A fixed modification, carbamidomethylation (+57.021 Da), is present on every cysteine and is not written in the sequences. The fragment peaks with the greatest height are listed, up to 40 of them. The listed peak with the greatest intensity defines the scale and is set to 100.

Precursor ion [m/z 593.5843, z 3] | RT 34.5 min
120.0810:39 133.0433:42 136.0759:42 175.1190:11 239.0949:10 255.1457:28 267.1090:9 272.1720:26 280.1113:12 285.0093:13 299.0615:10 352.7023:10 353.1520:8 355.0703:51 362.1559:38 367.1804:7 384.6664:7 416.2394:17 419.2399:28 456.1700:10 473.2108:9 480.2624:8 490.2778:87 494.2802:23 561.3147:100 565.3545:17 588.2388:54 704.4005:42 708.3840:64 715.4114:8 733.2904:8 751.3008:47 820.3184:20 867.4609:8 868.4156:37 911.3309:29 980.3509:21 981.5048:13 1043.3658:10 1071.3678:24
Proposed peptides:
1) DSRNDYCCFAAFPR, very high
Modified residues: only the fixed ones | Chemical formula: C75H107N23O24S2 | Calculated monoisotopic mass: 1777.7301 Da | Mass error: +0.6 ppm | Intensity explained: 67% | Backbone bonds with an ion: 10 of 13 | Species: Homo sapiens | Order not fixed by the main ion series: D1-N4
Peak assignments:
175.1190: y1
272.1720: y2
419.2399: y3
490.2778: y4
561.3147: y5
708.3840: y6
868.4156: y7
473.2108: b4
588.2388: b5
751.3008: b6
911.3309: b7
456.1700: b7²⁺
1071.3678: b8
255.1457: y2-NH3
733.2904: b6-H2O
1043.3658: a8
120.0810: imm F
133.0433: imm C(cam)
136.0759: imm Y

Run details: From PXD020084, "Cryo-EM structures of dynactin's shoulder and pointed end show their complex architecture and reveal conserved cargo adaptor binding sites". Sampled organism(s): Homo sapiens. Experimental condition: run type: fraction series; material: purified dynactin complex from brain; treatment: BS3 crosslinking; dose: 1.5 mM BS3; time: 2 hours crosslinking at 4 °C; extract: strong cation exchange crosslink enrichment; fraction: SCX fractions 16-17. Cleaved with trypsin. MS instrument: Orbitrap Fusion Lumos.